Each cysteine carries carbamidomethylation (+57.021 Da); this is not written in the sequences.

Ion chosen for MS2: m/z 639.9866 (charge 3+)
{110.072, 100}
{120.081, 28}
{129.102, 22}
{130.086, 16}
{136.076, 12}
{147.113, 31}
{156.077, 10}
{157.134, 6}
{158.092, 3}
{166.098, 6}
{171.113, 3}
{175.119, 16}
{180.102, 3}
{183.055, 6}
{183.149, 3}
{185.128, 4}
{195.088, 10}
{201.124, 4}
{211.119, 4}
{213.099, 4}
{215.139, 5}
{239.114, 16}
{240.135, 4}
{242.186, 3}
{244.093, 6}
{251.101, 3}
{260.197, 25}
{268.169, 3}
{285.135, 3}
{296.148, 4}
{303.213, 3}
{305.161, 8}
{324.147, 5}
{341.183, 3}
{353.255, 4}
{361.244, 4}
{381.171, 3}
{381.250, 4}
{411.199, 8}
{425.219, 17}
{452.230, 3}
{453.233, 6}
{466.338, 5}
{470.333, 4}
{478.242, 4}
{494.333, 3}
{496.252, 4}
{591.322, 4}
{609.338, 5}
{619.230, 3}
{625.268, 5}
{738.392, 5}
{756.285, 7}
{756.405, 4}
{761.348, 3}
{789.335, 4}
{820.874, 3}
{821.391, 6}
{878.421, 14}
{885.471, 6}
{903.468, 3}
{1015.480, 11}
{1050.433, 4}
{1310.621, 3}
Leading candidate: HTGTVIFFHGSGSSGADIK
Probability correct: 99%
Mods: none
Chemical formula: C85H128N24O27
Theoretical neutral mass: 1916.9381 Da
Intensity explained: 65%
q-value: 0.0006
Protein match: palmitoyl-protein hydrolase (LOC118264579, A0A9R0EGN1)
Protein positions: 17-35
Species: Spodoptera frugiperda
Precursor neutral mass: 1916.938 Da
Assigned peaks: y1 147.113, y2 260.197, y9 821.391, y9²⁺ 411.199, y10 878.421, y11 1015.480, b2 239.114, b5 496.252, b6 609.338, b7 756.405, b8 903.468, y1-H2O 129.102, y1-NH3 130.086, y2-H2O 242.186, b5-H2O 478.242, b6-H2O 591.322, b7-H2O 738.392, b8-H2O 885.471, b13-H2O 1310.621, b17-H2O²⁺ 820.874, a2 211.119, HG internal 195.088, TV internal 201.124, GAD internal 244.093, FH internal 285.135, imm(H) 110.072, imm(F) 120.081

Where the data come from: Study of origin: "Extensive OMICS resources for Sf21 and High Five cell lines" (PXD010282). The study covers Spodoptera frugiperda and Trichoplusia ni. Experimental condition: strain: Sf21; material: cells; extract: tryptic peptides, high pH reversed-phase prefractionated; method: MaxQuant Andromeda peak list, HCD FTMS. Peptides were produced with trypsin as the protease. The peak lists were processed by MaxQuant, which moves fragments of known charge to their 1+ m/z.